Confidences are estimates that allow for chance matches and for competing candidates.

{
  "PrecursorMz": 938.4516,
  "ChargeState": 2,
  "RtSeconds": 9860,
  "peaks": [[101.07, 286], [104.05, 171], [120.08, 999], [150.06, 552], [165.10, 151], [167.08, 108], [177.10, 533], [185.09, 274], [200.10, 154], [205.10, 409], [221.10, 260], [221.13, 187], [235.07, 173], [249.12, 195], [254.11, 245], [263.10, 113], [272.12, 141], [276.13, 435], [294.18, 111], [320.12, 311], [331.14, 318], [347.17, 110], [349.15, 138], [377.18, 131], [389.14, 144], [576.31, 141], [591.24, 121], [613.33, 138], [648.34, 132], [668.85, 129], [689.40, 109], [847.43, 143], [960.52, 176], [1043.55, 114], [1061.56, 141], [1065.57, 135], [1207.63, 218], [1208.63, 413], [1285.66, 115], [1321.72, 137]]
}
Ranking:
- GFDPSSPVLHELTFQAM - high, 85%
Calculated monoisotopic mass: 1874.8873 Da
Mass error: +0.7 ppm
Share of listed intensity explained: 73%
Source protein: Syntaxin-binding protein 1 (STXBP1, P61764)
Taxon: Homo sapiens
Observed mass: 1874.889 Da
Stretches of unproven order: G1-F2, P4-S6, P7-F14
Ion assignments: Q immonium = 101.07; M immonium = 104.05; F immonium = 120.08; y1 = 150.06; internal-PS-H2O = 167.08; a2 = 177.10; internal-PS = 185.09; internal-QA = 200.10; b2 = 205.10; y2 = 221.10; internal-TF-CO = 221.13; internal-TF = 249.12; internal-PSS-H2O = 254.11; internal-FD = 263.10; internal-PSS = 272.12; internal-FQ = 276.13; b3 = 320.12; y3-H2O = 331.14; internal-FQA = 347.17; y3 = 349.15; internal-TFQ = 377.18; internal-PVLHE = 576.31; b6 = 591.24; internal-PVLHEL = 689.40; y11 = 1285.66

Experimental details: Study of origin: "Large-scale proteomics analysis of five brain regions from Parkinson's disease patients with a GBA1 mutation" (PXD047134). Source organism: Homo sapiens. Sample details: material: brain tissue; clinical group: control. Digested with trypsin. Acquired on Q Exactive HF with HCD.